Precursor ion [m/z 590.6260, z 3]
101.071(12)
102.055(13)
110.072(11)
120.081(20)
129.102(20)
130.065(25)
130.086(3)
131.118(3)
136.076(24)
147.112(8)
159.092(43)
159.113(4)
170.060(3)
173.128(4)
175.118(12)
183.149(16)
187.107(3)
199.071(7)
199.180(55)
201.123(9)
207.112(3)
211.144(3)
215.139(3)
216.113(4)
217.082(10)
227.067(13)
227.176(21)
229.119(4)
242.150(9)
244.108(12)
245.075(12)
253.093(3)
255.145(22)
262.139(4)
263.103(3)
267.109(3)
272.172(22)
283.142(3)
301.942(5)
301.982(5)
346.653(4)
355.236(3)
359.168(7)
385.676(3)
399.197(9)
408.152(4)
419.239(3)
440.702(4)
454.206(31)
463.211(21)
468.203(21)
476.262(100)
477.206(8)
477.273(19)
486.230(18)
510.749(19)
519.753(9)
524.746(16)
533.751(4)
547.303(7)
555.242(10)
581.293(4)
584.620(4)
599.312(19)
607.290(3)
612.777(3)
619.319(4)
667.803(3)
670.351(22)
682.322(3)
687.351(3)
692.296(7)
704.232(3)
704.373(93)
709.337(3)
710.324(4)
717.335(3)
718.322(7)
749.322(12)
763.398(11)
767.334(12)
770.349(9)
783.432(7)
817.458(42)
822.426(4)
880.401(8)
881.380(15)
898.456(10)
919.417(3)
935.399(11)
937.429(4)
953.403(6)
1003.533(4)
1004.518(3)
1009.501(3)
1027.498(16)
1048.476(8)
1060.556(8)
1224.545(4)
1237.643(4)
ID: EDAKEHGWLLDGFPR
Confidence: 99%
Modified residues: none
Calculated monoisotopic mass: 1768.8533 Da
Mass error: +1.6 ppm
Share of listed intensity explained: 53%
Order taken from the database: E1-D2, A3-E5, L10-D11
Matched peaks: 175.118 [y1 +R]; 272.172 [y2 +P]; 419.239 [y3 +F]; 476.262 [y4 +G]; 704.373 [y6 +LD]; 817.458 [y7 +L]; 1003.533 [y8 +W]; 1060.556 [y9 +G]; 599.312 [y10^2 +H]; 763.398 [y13^2 +AKE]; 245.075 [b2 +ED]; 767.334 [b7]; 953.403 [b8 +W]; 477.206 [b8^2]; 533.751 [b9^2 +L]; 255.145 [y2-NH3]; 687.351 [y6-NH3]; 227.067 [b2-H2O]; 555.242 [b5-H2O]; 692.296 [b6-H2O]; 346.653 [b6-H2O^2]; 749.322 [b7-H2O]; 935.399 [b8-H2O]; 468.203 [b8-H2O^2]; 1048.476 [b9-H2O]; 524.746 [b9-H2O^2]; 581.293 [b10-H2O^2]; 667.803 [b12-NH3^2]; 102.055 [a1]; 217.082 [a2]; 584.620 [p-H2O^3]; 201.123 [internal LD-CO]; 216.113 [internal GW-CO]; 229.119 [internal LD]; 244.108 [internal GW]; 267.109 [internal EH]; 110.072 [imm H]; 120.081 [imm F]; 159.092 [imm W]
Looks chimeric with: IIQPIGSHDYPIEDLALSHDK (4+), giving 147.112 [y1]; 227.176 [b2]; 262.139 [y2]; 355.236 [b3]; 399.197 [y3]; 486.230 [y4]; 670.351 [y6]; 783.432 [y7]; 898.456 [y8]; 1027.498 [y9]; 1237.643 [y11]

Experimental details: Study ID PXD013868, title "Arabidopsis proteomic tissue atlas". Material from Arabidopsis thaliana was analysed. The sample: strain: Columbia-0; genotype: wild type. The digest was prepared with trypsin. For these measurements the instrument was Q Exactive HF and fragmentation was done by HCD.